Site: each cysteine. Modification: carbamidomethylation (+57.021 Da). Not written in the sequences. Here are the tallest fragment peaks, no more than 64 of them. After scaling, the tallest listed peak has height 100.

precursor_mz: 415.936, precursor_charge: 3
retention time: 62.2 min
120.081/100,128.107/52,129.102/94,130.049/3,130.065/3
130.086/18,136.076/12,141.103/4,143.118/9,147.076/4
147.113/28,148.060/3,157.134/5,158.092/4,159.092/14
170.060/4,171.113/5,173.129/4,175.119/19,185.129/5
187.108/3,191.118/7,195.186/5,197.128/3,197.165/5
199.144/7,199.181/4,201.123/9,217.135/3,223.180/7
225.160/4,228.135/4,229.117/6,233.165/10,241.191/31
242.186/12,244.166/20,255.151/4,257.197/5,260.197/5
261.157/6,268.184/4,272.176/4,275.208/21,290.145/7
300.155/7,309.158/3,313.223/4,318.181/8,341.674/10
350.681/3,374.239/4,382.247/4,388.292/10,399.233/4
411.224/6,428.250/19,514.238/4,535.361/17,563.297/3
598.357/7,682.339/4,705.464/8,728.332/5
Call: KLADIGLFLKK
Probability correct: 0.99
Modified residues: none
Monoisotopic mass: 1244.7856 Da
Share of listed intensity explained: 52%
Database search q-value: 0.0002
Source protein: ATP-dependent 6-phosphofructokinase (pfk, Q73RM4)
Species: Treponema denticola
Observed mass: 1244.786 Da
Residues the ladder does not order: K1-L2
Peak labels:
120.081/100 <imm(F)>,128.107/52 <?>,129.102/94 <y1-H2O>,130.049/3 <?>,130.065/3 <?>
130.086/18 <y1-NH3>,136.076/12 <?>,141.103/4 <?>,143.118/9 <?>,147.076/4 <?>
147.113/28 <y1>,148.060/3 <?>,157.134/5 <?>,158.092/4 <?>,159.092/14 <?>
170.060/4 <?>,171.113/5 <?>,173.129/4 <?>,175.119/19 <?>,185.129/5 <?>
187.108/3 <?>,191.118/7 <?>,195.186/5 <?>,197.128/3 <?>,197.165/5 <?>
199.144/7 <?>,199.181/4 <?>,201.123/9 <?>,217.135/3 <?>,223.180/7 <?>
225.160/4 <b2-NH3>,228.135/4 <?>,229.117/6 <?>,233.165/10 <?>,241.191/31 <?>
242.186/12 <b2>,244.166/20 <?>,255.151/4 <?>,257.197/5 <y2-H2O>,260.197/5 <?>
261.157/6 <?>,268.184/4 <y4²⁺>,272.176/4 <?>,275.208/21 <y2>,290.145/7 <?>
300.155/7 <int(LAD)>,309.158/3 <?>,313.223/4 <b3>,318.181/8 <int(GLF)>,341.674/10 <?>
350.681/3 <?>,374.239/4 <?>,382.247/4 <?>,388.292/10 <y3>,399.233/4 <?>
411.224/6 <b4-NH3>,428.250/19 <b4>,514.238/4 <?>,535.361/17 <y4>,563.297/3 <?>
598.357/7 <b6>,682.339/4 <?>,705.464/8 <y6>,728.332/5 <?>

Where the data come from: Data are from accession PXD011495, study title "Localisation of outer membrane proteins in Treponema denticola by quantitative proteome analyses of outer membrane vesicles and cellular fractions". This one is from Treponema denticola ATCC 35405. Conditions of this sample: strain: ATCC 35405. The protein sample was treated with trypsin for digestion. The instrument was Q Exactive.